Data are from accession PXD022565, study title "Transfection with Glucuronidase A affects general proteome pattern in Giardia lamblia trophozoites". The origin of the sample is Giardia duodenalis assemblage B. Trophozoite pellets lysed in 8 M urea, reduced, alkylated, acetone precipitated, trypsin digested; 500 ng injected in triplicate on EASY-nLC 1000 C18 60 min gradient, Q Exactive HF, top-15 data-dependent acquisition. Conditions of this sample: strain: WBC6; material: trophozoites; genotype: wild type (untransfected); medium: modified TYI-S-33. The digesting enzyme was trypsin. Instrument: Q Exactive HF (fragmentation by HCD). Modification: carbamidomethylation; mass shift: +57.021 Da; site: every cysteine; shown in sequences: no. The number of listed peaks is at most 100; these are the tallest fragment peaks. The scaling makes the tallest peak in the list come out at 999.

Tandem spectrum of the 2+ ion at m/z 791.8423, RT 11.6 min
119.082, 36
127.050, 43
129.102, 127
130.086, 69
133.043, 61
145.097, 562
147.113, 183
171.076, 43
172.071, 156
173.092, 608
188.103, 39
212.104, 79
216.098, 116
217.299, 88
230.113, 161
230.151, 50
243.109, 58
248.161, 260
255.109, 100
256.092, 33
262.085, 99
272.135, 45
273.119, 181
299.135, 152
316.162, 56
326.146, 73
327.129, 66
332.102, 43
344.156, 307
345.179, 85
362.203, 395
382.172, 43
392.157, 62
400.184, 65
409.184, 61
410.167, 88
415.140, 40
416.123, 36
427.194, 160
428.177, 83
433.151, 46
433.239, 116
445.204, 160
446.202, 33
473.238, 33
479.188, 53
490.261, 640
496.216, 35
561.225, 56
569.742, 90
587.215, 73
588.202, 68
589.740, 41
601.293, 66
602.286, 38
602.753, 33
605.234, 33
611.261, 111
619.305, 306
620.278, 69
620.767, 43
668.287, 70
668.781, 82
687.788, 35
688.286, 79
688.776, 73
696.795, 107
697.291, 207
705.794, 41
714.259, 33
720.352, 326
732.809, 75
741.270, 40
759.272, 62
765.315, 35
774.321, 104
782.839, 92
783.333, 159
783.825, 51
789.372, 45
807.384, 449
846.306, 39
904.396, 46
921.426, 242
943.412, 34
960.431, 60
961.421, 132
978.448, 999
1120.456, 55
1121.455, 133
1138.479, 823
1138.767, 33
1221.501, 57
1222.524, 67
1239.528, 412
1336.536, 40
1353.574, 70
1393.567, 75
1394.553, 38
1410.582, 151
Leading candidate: TAGNTCGNSTEGANTK (prob. 99%)
Chemical formula: C59H99N21O28S; Bond coverage: 14 of 15; Residues whose order the peaks leave open: T1-A2
Marked peaks:
mz,ion
147.113,y1+
248.161,y2+
362.203,y3+
433.239,y4+
490.261,y5+
619.305,y6+
720.352,y7+
807.384,y8+
921.426,y9+
978.448,y10+
1138.479,y11+
569.742,y11++
1239.528,y12+
1353.574,y13+
1410.582,y14+
705.794,y14++
173.092,b2+
230.113,b3+
344.156,b4+
445.204,b5+
605.234,b6+
129.102,y1-H2O+
130.086,y1-NH3+
230.151,y2-H2O+
345.179,y3-NH3+
473.238,y5-NH3+
601.293,y6-H2O+
789.372,y8-H2O+
904.396,y9-NH3+
960.431,y10-H2O+
961.421,y10-NH3+
1121.455,y11-NH3+
561.225,y11-NH3++
611.261,y12-H2O++
1336.536,y13-NH3+
668.287,y13-H2O++
668.781,y13-NH3++
1393.567,y14-NH3+
696.795,y14-H2O++
697.291,y14-NH3++
732.809,y15-NH3++
212.104,b3-H2O+
326.146,b4-H2O+
327.129,b4-NH3+
427.194,b5-H2O+
428.177,b5-NH3+
588.202,b6-NH3+
759.272,b8-NH3+
846.306,b9-NH3+
145.097,a2+
316.162,a4+
782.839,precursor-H2O++
783.333,precursor-NH3++
172.071,int(GN)
188.103,int(NT-CO)
216.098,int(NT)
243.109,int(AGN)
255.109,int(GNT-H2O)
262.085,int(TC)
273.119,int(GNT)
332.102,int(CGN)
433.151,int(GNTC)
133.043,imm C(cam)